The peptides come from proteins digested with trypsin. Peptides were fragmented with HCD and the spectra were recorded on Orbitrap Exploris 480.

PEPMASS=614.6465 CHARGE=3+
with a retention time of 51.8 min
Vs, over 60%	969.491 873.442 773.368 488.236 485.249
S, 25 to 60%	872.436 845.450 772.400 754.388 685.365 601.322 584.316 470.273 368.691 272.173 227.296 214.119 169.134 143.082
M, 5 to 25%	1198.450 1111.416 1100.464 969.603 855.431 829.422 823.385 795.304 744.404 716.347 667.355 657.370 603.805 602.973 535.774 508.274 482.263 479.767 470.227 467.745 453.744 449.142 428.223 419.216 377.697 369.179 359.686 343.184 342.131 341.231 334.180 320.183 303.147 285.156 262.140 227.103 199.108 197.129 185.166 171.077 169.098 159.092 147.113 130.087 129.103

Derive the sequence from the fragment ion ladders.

Neutral precursor mass: 1840.918 Da, from m/z 614.6465 at charge 3+.

The y series goes from the C-terminus, and its starting value is water plus a proton (19.018):
y1 147.113: +128.095 = K
y2 262.140: +115.027 = D
y4 488.236: +226.096 = a gap that fits E + P (order open)
y5 601.322: +113.086 = L/I
y6 716.347: +115.025 = D
y7 773.368: +57.021 = G
y8 872.436: +99.068 = V
y9 969.491: +97.055 = P
Gap between the last y ion and the whole peptide (MH+): 872.43 = a stretch that the mass alone does not identify

b series from the N-terminal end, starting value H+ (1.007):
b? 341.231: +340.224 = a stretch that the mass alone does not identify
b? 470.273: +129.042 = E
b? 584.316: +114.043 = N
b? 685.365: +101.049 = T
b? 772.400: +87.035 = S
b? 873.442: +101.042 = T

Reading, N- to C-terminus: <gap 340.224>ENTSTPVGDL<gap 226.096>DK (unresolved stretches are given as masses). Each L may be isoleucine.

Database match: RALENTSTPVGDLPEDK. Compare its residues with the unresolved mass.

The gap of 340.224 is RAL, calculated 340.222.
The gap of 226.096 is PE, calculated 226.095.
Peptide mass: 1840.917 Da (calculated).

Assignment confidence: 0.99
Assignments: 129.103 = y1-H2O, 130.087 = y1-NH3, 147.113 = y1, 169.134 = PV-CO internal, 197.129 = PV internal, 199.108 = TP internal, 227.103 = PE internal, 262.140 = y2, 334.180 = b6-H2O++, 341.231 = b3, 342.131 = PED internal, 343.184 = b6++, 369.179 = PVGD internal, 377.697 = b7-H2O++, 428.223 = b8-H2O++, 470.227 = y4-H2O, 470.273 = b4, 482.263 = PVGDL internal, 485.249 = y9++, 488.236 = y4, 535.774 = y10++, 584.316 = b5, 601.322 = y5, 657.370 = a6, 667.355 = b6-H2O, 685.365 = b6, 716.347 = y6, 744.404 = a7, 754.388 = b7-H2O, 772.400 = b7, 773.368 = y7, 845.450 = a8, 855.431 = b8-H2O, 872.436 = y8, 873.442 = b8, 969.491 = y9